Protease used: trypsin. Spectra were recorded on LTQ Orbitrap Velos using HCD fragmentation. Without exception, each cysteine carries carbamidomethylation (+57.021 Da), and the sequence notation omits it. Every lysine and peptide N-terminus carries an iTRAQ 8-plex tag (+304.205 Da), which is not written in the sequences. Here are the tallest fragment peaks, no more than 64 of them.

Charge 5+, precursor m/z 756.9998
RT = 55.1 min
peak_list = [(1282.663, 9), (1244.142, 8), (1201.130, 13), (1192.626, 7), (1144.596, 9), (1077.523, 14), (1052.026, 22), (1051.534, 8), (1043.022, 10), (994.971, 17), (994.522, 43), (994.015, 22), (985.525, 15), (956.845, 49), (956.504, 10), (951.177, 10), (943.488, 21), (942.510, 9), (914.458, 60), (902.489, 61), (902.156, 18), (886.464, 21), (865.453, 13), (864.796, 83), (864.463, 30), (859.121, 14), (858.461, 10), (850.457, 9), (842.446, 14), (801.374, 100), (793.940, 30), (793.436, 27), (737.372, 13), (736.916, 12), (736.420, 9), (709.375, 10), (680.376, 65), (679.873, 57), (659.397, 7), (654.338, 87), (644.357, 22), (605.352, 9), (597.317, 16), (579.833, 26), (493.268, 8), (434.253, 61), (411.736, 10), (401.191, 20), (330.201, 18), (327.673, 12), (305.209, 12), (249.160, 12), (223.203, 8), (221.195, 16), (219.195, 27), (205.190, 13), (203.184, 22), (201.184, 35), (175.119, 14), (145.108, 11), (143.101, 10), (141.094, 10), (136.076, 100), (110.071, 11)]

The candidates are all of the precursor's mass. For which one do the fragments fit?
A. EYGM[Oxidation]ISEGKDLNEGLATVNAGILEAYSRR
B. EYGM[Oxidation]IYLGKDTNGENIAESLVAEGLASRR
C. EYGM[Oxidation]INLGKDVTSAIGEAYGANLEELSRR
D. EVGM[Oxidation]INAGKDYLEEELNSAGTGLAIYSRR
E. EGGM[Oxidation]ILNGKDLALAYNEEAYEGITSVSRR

Result: B, EYGM[Oxidation]IYLGKDTNGENIAESLVAEGLASRR.

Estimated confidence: 99%
Peak identities:
- 175.119: y1
- 659.397: y6
- 330.201: y6 2+
- 579.833: y11 2+
- 644.357: y12 2+
- 679.873: y13 2+
- 736.420: y14 2+
- 793.436: y15 2+
- 886.464: y17 2+
- 943.488: y18 2+
- 994.015: y19 2+
- 1051.534: y20 2+
- 864.463: y22 3+
- 902.156: y23 3+
- 956.504: y24 3+
- 434.253: b1
- 597.317: b2
- 654.338: b3
- 801.374: b4
- 914.458: b5
- 1077.523: b6
- 842.446: y8-NH3
- 1043.022: y20-NH3 2+
- 737.372: b4-CH4SO
- 850.457: b5-CH4SO
- 605.352: GKD internal
- 136.076: imm(Y)
- 305.209: tag ion
- 680.376: y13 2+ 13C
- 736.916: y14 2+ 13C
- 793.940: y15 2+ 13C
- 864.796: y22 3+ 13C
- 994.522: y19 2+ 13C